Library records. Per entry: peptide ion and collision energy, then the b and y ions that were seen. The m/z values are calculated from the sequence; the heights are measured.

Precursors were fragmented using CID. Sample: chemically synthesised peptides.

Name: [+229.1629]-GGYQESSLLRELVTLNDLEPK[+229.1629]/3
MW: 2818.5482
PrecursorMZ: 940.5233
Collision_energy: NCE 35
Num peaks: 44
301.689 2 y3^2
344.213 1 b2
376.276 8 y1
472.766 3 y6^2
473.328 56 y2
507.276 2 b3
602.371 4 y3
635.335 4 b4
660.859 4 b10^2
685.908 2 y10^2
715.455 32 y4
725.380 6 b11^2
750.430 2 y11^2
764.378 8 b5
781.922 14 b12^2
828.480 3 y12^2
830.482 6 y5
831.457 20 b13^2
851.410 8 b6
881.980 10 b14^2
885.022 11 y13^2
944.525 2 y6
985.080 2 y15^2
995.544 17 b16^2
1028.596 6 y16^2
1051.526 4 b8
1053.057 100 b17^2
1057.609 2 y7
1093.118 2 y17^2
1109.599 26 b18^2
1157.147 4 y18^2
1158.657 8 y8
1164.610 4 b9
1174.121 96 b19^2
1222.647 3 b20^2
1238.678 1 y19^2
1257.725 2 y9
1267.189 2 y20^2
1320.711 1 b10
1370.809 3 y10
1449.754 1 b11
1562.838 1 b12
1661.906 2 b13
1876.038 1 b15

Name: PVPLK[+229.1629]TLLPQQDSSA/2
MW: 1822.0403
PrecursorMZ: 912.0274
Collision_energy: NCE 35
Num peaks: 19
507.205 4 y5
722.958 1 b11^2
732.316 83 y7
764.523 7 b5
765.440 3 y12^2
780.472 5 b12^2
813.967 33 y13^2
823.988 4 b13^2
845.400 19 y8
863.501 1 y14^2
865.571 4 b6
867.504 11 b14^2
958.484 1 y9
978.655 20 b7
1059.532 3 y10
1091.739 100 b8
1316.850 2 b10
1416.790 1 y11
1626.926 1 y13

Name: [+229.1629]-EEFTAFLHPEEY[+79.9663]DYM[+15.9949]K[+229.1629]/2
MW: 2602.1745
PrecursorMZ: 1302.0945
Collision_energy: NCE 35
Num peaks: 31
376.276 2 y1
488.255 10 b2
635.324 7 b3
686.374 17 y3
700.288 2 y8^2
736.371 10 b4
801.401 4 y4
807.409 22 b5
898.894 1 y11^2
954.477 43 b6
959.411 3 b13^2
984.936 2 y13^2
1040.943 3 b14^2
1044.431 5 y5
1058.470 3 y14^2
1067.561 73 b7
1114.460 4 b15^2
1122.992 3 y15^2
1173.474 7 y6
1204.620 100 b8
1302.516 1 y7
1399.569 74 y8
1430.715 8 b10
1536.628 21 y9
1559.758 6 b11
1649.712 7 y10
1796.780 8 y11
1802.788 1 b12
1867.818 4 y12
1917.815 19 b13
1968.865 3 y13

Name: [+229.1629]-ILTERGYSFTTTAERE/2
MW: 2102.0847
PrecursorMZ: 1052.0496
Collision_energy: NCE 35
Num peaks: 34
304.162 2 y2
343.254 9 b1
433.204 1 y3
456.338 9 b2
504.241 4 y4
557.386 7 b3
605.289 2 y5
686.429 20 b4
699.385 2 b10^2
706.337 5 y6
709.339 21 y12^2
749.909 6 b11^2
773.860 7 y13^2
800.433 18 b12^2
807.384 10 y7
824.384 5 y14^2
835.951 11 b13^2
842.530 15 b5
880.926 6 y15^2
899.551 9 b6
900.472 24 b14^2
954.453 9 y8
978.523 100 b15^2
1041.485 6 y9
1062.615 4 b7
1149.646 4 b8
1204.548 5 y10
1261.570 32 y11
1296.715 5 b9
1397.763 5 b10
1417.671 9 y12
1498.810 9 b11
1670.895 4 b13
1799.938 15 b14

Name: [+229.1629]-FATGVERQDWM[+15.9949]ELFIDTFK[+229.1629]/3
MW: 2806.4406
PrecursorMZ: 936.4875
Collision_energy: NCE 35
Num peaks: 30
376.276 21 y1
377.239 11 b1
495.782 5 b7^2
523.344 11 y2
606.345 5 b4
617.325 100 b9^2
624.392 58 y3
705.413 5 b5
710.365 11 b10^2
739.419 37 y4
783.882 5 b11^2
834.456 21 b6
848.404 26 b12^2
852.503 32 y5
904.946 47 b13^2
909.453 42 y12^2
978.480 37 b14^2
987.503 5 y13^2
999.571 21 y6
1035.022 21 b15^2
1092.535 63 b16^2
1101.559 11 y15^2
1112.655 16 y7
1130.069 5 y16^2
1143.059 11 b17^2
1180.593 5 y17^2
1216.112 5 y18^2
1216.593 21 b18^2
1233.642 5 b9
1574.813 11 y10

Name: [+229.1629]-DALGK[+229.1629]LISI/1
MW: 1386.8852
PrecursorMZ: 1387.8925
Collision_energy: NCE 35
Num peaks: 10
529.318 2 b3
586.340 2 b4
802.560 3 y5
859.581 11 y6
943.598 48 b5
972.665 6 y7
1043.703 58 y8
1056.682 75 b6
1169.766 100 b7
1256.798 31 b8

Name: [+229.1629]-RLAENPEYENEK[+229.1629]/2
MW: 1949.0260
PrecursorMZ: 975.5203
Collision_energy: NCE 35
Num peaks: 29
376.276 40 y1
386.271 15 b1
455.769 1 b6^2
499.355 7 b2
505.318 13 y2
520.759 3 y6^2
569.285 2 y7^2
570.393 18 b3
601.822 9 b8^2
619.361 47 y3
666.343 4 b9^2
699.435 78 b4
723.365 6 b10^2
748.404 21 y4
787.886 13 b11^2
813.478 56 b5
910.531 9 b6
911.467 100 y5
1039.573 61 b7
1040.510 30 y6
1137.562 87 y7
1202.637 16 b8
1251.605 77 y8
1331.679 40 b9
1380.648 8 y9
1445.722 14 b10
1451.685 12 y10
1564.769 20 y11
1574.765 35 b11

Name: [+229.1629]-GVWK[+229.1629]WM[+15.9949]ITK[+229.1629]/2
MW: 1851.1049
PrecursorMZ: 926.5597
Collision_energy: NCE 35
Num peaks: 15
376.276 100 y1
386.260 20 b2
477.323 100 y2
572.339 20 b3
590.407 40 y3
733.933 20 y7^2
737.443 40 y4
738.926 60 b8^2
783.468 40 y8^2
929.597 20 b4
1115.677 60 b5
1262.712 20 b6
1375.796 40 b7
1466.859 20 y7
1476.844 60 b8

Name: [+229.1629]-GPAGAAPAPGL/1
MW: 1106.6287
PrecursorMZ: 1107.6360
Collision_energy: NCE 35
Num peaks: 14
384.244 2 b2
454.266 3 y5
455.282 18 b3
512.303 32 b4
525.303 2 y6
583.340 62 b5
653.362 1 y8
654.377 100 b6
724.399 2 y9
751.430 11 b7
821.452 6 y10
822.467 68 b8
919.520 1 b9
976.541 6 b10

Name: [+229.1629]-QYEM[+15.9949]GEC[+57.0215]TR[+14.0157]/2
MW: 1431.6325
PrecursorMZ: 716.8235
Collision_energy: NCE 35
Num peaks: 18
290.182 6 y2
358.229 41 b1
392.160 1 y6^2
450.213 31 y3
456.681 3 y7^2
521.292 28 b2
538.213 3 y8^2
579.255 5 y4
636.277 23 y5
650.335 100 b3
783.312 29 y6
797.370 23 b4
854.392 10 b5
912.355 15 y7
983.434 42 b6
1075.418 39 y8
1143.465 18 b7
1244.512 20 b8